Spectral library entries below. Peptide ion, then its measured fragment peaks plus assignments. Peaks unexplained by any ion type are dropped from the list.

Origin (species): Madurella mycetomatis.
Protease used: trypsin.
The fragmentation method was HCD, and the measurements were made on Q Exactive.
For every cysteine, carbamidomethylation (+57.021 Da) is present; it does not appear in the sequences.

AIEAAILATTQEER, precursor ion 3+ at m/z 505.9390
143.08 2 internal-AA
145.10 4 internal-AT-28
155.08 9 internal-AT-18
157.13 100 a2
158.09 8 y1-17
173.09 9 internal-AT
175.12 39 y1
183.08 8 internal-EA-18
185.09 5 internal-TT-18
185.13 37 b2
199.18 13 internal-IL-28
201.09 26 internal-EA
203.10 4 internal-TT
215.14 8 internal-IE-28
227.18 11 internal-IL
230.11 8 internal-TQ
243.13 15 internal-IE
254.11 11 internal-EAA-18
256.17 19 internal-AAI
272.12 40 internal-EAA
287.13 6 y2-17
304.16 29 y2
314.17 22 b3
357.21 7 a4
367.19 5 b4-18
369.25 5 internal-AAIL
385.21 27 b4
428.25 12 a5
433.20 24 y3
456.25 34 b5
544.24 14 y4-17
561.26 31 y4
569.33 14 b6
662.31 39 y5
763.35 42 y6
816.38 19 y7-18
834.40 44 y7
929.47 19 y8-18
947.48 28 y8
Certainty: near certain, 99%

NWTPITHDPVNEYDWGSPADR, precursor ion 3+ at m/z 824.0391
141.10 3 internal-PA-28
159.09 57 imm. W
169.10 6 internal-PA
175.12 45 y1
183.15 13 internal-PI-28
211.12 5 internal-TH-28
211.14 6 internal-PI
215.14 3 internal-IT
216.10 4 internal-NE-28
226.08 5 internal-NE-18
239.11 21 internal-TH
244.09 6 internal-NE
253.09 25 internal-HD
273.14 44 y5^2
284.10 46 b2-17
294.18 7 internal-TPI-18
301.13 51 b2
311.17 10 internal-PVN
312.19 7 internal-TPI
336.13 7 internal-THD-18
354.14 33 internal-THD
402.18 17 b3
440.22 7 internal-PVNE
441.21 15 y4-17
458.24 32 y4
467.22 8 internal-ITHD
527.26 5 y5-18
545.27 15 y5
564.28 46 internal-PITHD
584.27 6 y6-18
602.29 58 y6
718.30 8 internal-PVNEYD
753.35 6 y13^2
788.37 100 y7
903.39 42 y8
965.46 9 b8
1066.46 24 y9
1309.54 15 y11
1505.67 47 y13
1506.67 47 y13+i
Certainty: near certain, 99%

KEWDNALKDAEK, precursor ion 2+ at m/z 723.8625
147.11 54 y1
159.09 37 imm. W
173.09 10 internal-AE-28
201.09 14 internal-AE
240.13 100 b2-18
241.12 14 b2-17
242.18 13 internal-LK
258.14 62 b2
276.16 31 y2
301.11 32 internal-DNA
347.19 44 y3
414.20 16 internal-DNAL
444.21 30 y4-18
462.22 69 y4
487.19 28 internal-WDNA
559.25 15 b4
590.31 71 y5
703.40 30 y6
727.30 25 b6-17
774.44 19 y7
857.41 19 b7
871.44 18 y8-17
888.48 52 y8
1003.51 59 y9
1100.54 19 b9
1189.58 70 y10
1300.60 26 b11
1318.62 38 y11
Certainty: near certain, 99%

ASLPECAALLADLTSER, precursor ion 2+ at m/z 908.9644
175.12 50 y1
199.11 41 internal-PE-28
201.12 17 internal-SL
227.10 48 internal-PE
303.11 31 internal-CAA
369.25 19 internal-AALL
387.13 23 internal-PEC
605.32 64 y5
720.35 42 y6
791.39 59 y7
904.48 100 y8
1017.56 63 y9
1088.59 81 y10
1319.67 44 y12
1545.75 54 y14
Certainty: very likely, 90%